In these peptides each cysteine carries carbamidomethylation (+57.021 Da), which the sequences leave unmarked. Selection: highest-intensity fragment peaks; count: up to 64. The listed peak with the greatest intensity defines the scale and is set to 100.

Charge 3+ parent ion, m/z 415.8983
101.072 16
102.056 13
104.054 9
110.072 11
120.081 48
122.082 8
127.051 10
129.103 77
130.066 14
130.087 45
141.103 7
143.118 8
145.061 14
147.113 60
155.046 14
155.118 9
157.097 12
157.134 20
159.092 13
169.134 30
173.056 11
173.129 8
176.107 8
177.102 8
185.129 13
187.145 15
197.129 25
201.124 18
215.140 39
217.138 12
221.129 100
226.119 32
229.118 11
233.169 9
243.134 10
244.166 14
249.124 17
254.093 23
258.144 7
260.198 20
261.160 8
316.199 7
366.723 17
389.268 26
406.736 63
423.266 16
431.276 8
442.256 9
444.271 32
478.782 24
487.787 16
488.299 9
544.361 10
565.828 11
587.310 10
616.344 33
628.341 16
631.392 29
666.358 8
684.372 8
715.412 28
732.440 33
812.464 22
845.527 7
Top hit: N[+0.9840]GVELTSLRQK (fairly confident)
Modified residues: deamidation on N1 | Chemical formula: C52H92N16O19 | Calculated monoisotopic mass: 1244.6725 Da | Order not fixed by the main ion series: R9-Q10
Fragment matches:
  129.103 y1-H2O
  147.113 y1
  130.087 y1-NH3
  732.440 y6
  631.392 y5
  715.412 y6-NH3
  478.782 y8-H2O^2
  366.723 y6^2
  487.787 y8^2
  423.266 y7^2
  101.072 imm(Q)
  145.061 a2
  155.046 b2-H2O
  102.056 imm(E)
  565.828 y10^2
  173.056 b2
  544.361 y4
  431.276 y3
  316.199 y5^2
  258.144 y2-NH3
  845.527 y7

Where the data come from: The biological material was derived from Homo sapiens. The digestion used trypsin. Spectra were acquired by HCD fragmentation.